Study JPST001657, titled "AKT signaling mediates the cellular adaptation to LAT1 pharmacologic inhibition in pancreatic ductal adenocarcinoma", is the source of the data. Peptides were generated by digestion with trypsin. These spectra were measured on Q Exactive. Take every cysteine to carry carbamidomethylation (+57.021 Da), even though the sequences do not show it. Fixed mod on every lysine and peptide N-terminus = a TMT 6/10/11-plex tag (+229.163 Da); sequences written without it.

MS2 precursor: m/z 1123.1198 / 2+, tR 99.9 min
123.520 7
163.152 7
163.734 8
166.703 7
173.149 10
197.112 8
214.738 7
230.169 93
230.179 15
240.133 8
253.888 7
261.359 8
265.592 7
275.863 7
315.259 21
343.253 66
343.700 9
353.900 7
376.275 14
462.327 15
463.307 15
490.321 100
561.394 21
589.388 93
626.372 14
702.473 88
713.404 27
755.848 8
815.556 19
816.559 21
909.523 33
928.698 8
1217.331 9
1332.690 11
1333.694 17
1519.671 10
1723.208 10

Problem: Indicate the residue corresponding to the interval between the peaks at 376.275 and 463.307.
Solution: The spacing comes out at 87.032. That corresponds to serine (S), residue mass 87.032.

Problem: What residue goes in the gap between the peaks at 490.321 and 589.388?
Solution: The difference is 99.067, which corresponds to valine (V), residue mass 99.068.

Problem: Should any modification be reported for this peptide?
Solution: Yes, the peptide has phosphorylation on S9.

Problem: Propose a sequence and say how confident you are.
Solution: LFVLLPEQS[Phospho]PVSYSK (confident)

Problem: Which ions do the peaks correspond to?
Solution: 490.321 -> b2+, 230.169 -> tag ion, 589.388 -> b3+, 702.473 -> b4+, 343.253 -> b1+, 909.523 -> y6+, 713.404 -> y4+, 315.259 -> a1+, 561.394 -> a3+, 815.556 -> b5+, 1333.694 -> y10-H3PO4+ iso1, 462.327 -> a2+, 463.307 -> y2+, 376.275 -> y1+, 626.372 -> y3+, 1332.690 -> y10-H3PO4+

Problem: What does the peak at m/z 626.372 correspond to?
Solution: The signal at m/z 626.372 corresponds to y3+, namely the last 3 residues (YSK), charge 1+.

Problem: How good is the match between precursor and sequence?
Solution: +1.7 ppm, based on a calculated m/z of 1123.1179.